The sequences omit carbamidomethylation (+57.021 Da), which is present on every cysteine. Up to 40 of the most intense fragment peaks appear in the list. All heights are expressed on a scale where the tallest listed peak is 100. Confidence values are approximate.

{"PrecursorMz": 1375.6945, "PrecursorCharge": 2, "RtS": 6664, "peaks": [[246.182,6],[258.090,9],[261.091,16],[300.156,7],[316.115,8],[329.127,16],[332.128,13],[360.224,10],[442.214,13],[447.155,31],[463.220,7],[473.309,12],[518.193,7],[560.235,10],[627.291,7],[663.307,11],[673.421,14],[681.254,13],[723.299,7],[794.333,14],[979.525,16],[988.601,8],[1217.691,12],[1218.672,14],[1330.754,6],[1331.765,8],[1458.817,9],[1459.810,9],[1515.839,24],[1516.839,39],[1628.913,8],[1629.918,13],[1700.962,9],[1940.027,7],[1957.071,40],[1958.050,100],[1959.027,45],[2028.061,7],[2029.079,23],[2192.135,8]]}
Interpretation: MEADIYAPCALGGAINDTTLSLLNVK
Chance of being right: 0.99
Modified residues: only the fixed ones
Calculated monoisotopic mass: 2749.3667 Da
Intensity explained: 60%
Backbone bonds with an ion: 16 of 25
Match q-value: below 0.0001
Protein: Glu/Leu/Phe/Val dehydrogenase family protein (MXAN_1074, Q1DDD9)
Position in protein: 227-252
Observed mass: 2749.374 Da
Residues the ladder does not order: M1-E2, P8-A10, G13-A14, N16-D17, T18-L20, S21-L22, V25-K26
Fragment ions:
- y_2, 246.182
- PC internal, 258.090
- b_2, 261.091
- ADI internal, 300.156
- EAD internal, 316.115
- APC internal, 329.127
- b_3, 332.128
- y_3, 360.224
- PCAL internal, 442.214
- b_4, 447.155
- ADIY internal, 463.220
- y_4, 473.309
- b_5, 560.235
- y_6, 673.421
- b_6, 723.299
- b_7, 794.333
- y_9, 988.601
- y_11, 1217.691
- y_12, 1330.754
- y_12 M+1, 1331.765
- y_14, 1458.817
- y_14 M+1, 1459.810
- y_15, 1515.839
- y_15 M+1, 1516.839
- y_16, 1628.913
- y_16 M+1, 1629.918
- y_19-NH3, 1940.027
- y_19, 1957.071
- y_20, 2028.061

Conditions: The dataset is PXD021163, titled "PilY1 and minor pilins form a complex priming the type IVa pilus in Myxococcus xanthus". The sample was sourced from Myxococcus xanthus DK 1622. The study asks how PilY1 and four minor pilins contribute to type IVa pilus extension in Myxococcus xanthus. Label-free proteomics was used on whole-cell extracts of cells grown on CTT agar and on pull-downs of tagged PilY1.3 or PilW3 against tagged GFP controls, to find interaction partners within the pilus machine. The sample: strain: DK1622 derivative. The sample was digested using trypsin. Acquisition was done on Q Exactive.